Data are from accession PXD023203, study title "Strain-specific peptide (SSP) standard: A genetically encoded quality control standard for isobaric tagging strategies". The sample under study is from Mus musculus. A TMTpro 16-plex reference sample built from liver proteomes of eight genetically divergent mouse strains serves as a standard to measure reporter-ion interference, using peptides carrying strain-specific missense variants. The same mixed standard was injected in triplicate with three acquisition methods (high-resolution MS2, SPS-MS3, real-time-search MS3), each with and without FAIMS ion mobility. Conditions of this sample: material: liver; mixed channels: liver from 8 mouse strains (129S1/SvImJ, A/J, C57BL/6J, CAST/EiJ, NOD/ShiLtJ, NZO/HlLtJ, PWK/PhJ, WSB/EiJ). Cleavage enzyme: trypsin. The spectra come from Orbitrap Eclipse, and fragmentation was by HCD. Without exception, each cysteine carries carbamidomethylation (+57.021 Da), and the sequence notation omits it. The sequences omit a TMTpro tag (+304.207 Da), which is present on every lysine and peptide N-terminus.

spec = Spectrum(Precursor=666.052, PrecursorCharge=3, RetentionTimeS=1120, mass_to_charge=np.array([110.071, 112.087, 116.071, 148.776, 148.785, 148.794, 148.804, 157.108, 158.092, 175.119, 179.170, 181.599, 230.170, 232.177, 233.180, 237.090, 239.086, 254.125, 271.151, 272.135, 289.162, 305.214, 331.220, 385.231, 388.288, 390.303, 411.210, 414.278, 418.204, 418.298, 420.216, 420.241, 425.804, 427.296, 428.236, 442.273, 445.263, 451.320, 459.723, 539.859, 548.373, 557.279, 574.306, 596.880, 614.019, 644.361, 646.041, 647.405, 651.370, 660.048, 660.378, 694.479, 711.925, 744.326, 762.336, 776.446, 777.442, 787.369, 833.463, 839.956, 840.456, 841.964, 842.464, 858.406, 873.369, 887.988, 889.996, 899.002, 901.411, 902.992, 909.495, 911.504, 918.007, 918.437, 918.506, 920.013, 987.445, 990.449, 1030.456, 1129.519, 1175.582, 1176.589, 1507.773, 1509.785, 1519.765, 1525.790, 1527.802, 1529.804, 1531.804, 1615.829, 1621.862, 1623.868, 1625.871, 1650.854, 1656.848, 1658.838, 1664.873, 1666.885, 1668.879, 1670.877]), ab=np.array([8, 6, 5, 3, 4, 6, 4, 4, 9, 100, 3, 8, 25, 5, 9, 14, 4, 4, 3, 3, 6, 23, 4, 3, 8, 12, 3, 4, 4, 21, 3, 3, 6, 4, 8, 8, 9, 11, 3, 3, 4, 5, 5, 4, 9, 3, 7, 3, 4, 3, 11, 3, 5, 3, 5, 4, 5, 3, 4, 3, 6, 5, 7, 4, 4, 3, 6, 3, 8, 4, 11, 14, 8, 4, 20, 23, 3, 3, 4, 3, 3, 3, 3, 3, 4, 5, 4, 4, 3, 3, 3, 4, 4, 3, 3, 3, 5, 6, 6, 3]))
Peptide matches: {"IKVENTEENRR": "99%"}
Molecular formula: C72[13C]14H148N22[15N]4O27
Cleavages seen: 9 of 10
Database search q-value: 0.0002
Source protein: Fructose-bisphosphate aldolase B (Aldob, Q91Y97)
Position in protein: 47-57
Order not shown by the fragments: V3-E4
Labelled peaks: {"112.087": "immonium R-NH3", "157.108": "y1-H2O+", "158.092": "y1-NH3+", "175.119": "y1+", "305.214": "intact tag", "331.220": "y2+", "390.303": "a1+", "418.298": "b1+", "425.804": "b2++", "428.236": "y3-NH3+", "445.263": "y3+", "459.723": "y7++", "539.859": "b4++", "557.279": "y4-NH3+", "574.306": "y4+", "596.880": "b5++", "647.405": "b6++", "660.048": "precursor-H2O+++", "660.378": "precursor-NH3+++", "711.925": "b7++", "776.446": "b8++", "787.369": "y6-NH3+", "833.463": "b9++", "901.411": "y7-NH3+", "918.437": "y7+", "1030.456": "y8-NH3+", "1129.519": "y9-NH3+"}